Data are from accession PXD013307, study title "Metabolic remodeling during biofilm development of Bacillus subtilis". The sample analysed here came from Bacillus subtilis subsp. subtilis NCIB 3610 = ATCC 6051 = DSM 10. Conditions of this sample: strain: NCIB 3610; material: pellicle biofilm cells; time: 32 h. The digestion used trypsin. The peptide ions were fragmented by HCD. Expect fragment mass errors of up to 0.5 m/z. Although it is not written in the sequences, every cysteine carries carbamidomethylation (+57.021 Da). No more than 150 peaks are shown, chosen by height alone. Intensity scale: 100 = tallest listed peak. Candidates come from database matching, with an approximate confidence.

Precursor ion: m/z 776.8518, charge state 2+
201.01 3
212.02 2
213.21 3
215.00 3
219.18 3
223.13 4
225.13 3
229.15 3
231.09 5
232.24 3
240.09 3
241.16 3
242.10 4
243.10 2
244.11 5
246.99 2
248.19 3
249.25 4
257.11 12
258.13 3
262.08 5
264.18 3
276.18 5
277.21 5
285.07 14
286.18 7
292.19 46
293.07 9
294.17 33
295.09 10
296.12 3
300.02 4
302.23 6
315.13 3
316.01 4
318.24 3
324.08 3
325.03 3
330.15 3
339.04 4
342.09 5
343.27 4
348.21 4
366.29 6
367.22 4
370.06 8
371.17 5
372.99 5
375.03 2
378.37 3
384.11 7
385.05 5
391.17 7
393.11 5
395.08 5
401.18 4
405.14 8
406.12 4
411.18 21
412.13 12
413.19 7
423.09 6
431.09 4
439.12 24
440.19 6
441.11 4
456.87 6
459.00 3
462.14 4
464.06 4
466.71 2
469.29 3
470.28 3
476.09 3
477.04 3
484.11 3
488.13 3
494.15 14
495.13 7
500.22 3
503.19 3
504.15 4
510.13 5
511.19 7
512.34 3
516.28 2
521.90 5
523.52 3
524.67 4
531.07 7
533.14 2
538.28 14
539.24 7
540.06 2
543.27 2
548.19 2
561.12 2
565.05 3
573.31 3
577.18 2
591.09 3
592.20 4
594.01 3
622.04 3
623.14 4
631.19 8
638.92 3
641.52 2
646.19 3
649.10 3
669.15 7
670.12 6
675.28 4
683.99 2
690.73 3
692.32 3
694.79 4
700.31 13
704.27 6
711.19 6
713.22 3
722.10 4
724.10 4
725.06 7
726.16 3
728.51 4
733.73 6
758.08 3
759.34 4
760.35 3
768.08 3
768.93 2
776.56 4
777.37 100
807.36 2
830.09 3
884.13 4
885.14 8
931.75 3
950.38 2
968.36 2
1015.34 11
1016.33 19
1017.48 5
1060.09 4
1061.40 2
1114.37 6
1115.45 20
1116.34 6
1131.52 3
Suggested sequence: PGHFVMCTEAEFK
Est. probability: 99%
Mass error: +2.6 ppm
Share of listed intensity explained: 25%
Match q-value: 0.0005
Organism: Bacillus subtilis
Residues the ladder does not order: P1-H3, F12-K13
Marked peaks:
294.17  y2
423.09  y3
494.15  y4
623.14  y5
724.10  y6
884.13  y7
1015.34  y8
1114.37  y9
292.19  b3
439.12  b4
538.28  b5
669.15  b6
276.18  y2-H2O
405.14  y3-H2O
264.18  a3
411.18  a4
510.13  a5
440.19  b4 13C